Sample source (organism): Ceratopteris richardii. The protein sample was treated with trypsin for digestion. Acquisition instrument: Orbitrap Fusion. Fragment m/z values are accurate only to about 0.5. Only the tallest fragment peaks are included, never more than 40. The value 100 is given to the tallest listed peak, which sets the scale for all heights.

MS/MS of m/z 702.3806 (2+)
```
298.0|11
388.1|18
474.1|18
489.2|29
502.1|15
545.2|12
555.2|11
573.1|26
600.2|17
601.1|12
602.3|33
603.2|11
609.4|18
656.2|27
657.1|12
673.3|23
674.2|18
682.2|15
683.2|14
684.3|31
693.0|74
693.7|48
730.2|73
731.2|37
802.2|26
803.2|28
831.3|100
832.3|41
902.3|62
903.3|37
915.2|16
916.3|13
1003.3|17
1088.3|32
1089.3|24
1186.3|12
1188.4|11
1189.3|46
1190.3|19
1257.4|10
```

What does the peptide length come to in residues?
14 residues long.

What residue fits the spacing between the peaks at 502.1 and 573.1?
The match is alanine (A): gap 71.0, residue mass 71.0.

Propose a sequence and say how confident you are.
1. VSEWATGALTGLAK (99%)

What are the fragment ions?
388.1 y4, 489.2 y5, 602.3 y6, 673.3 y7, 730.2 y8, 831.3 y9, 902.3 y10, 1088.3 y11, 609.4 y12²⁺, 502.1 b4, 573.1 b5, 674.2 b6, 802.2 b8, 915.2 b9, 600.2 y12-H2O²⁺, 298.0 b3-H2O, 555.2 b5-H2O, 656.2 b6-H2O, 474.1 a4, 545.2 a5 or y11²⁺, 693.0 parent-H2O²⁺, 603.2 y6 13C, 657.1 b6-H2O 13C, 832.3 y9 13C, 903.3 y10 13C, 1089.3 y11 13C

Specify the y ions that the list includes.
y4, y5, y6, y7, y8, y9, y10, y11 and y12.